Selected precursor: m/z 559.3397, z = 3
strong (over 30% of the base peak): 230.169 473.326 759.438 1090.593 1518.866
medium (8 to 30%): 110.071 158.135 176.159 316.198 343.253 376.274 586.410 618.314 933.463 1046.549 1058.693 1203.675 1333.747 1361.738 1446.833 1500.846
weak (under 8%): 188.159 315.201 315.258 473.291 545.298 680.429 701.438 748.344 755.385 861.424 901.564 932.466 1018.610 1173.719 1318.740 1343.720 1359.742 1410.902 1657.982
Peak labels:
- y1, 376.274
- y2, 473.326
- y3, 586.410
- y4, 701.438
- y5, 1058.693
- y6, 1173.719
- y7, 1333.747
- b1, 343.253
- b3, 618.314
- b5, 1090.593
- b6, 1203.675
- a1, 315.258
- int C(+57.02)DK(+229.16)D, 748.344
- cleaved tag, 230.169
Leading candidate: (+229.16)-LC(+57.02)DK(+229.16)DIPK(+229.16) [99%]
Modified residues: a TMT 6/10/11-plex tag on the N-terminus, carbamidomethylation on C2, a TMT 6/10/11-plex tag on K4 and a TMT 6/10/11-plex tag on K8
Intensity explained: 48%
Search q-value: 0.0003
Protein match: Ig-like domain-containing protein (NEMVEDRAFT_v1g239289, A7RM46)
Position in protein: 220-227
Observed mass: 1674.997 Da
Residues the ladder does not order: none

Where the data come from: This sample is of Nematostella vectensis origin. Experimental condition: material: decellularized mesoglea (extracellular matrix). Digestion enzyme: trypsin. The peptides were measured on Q Exactive.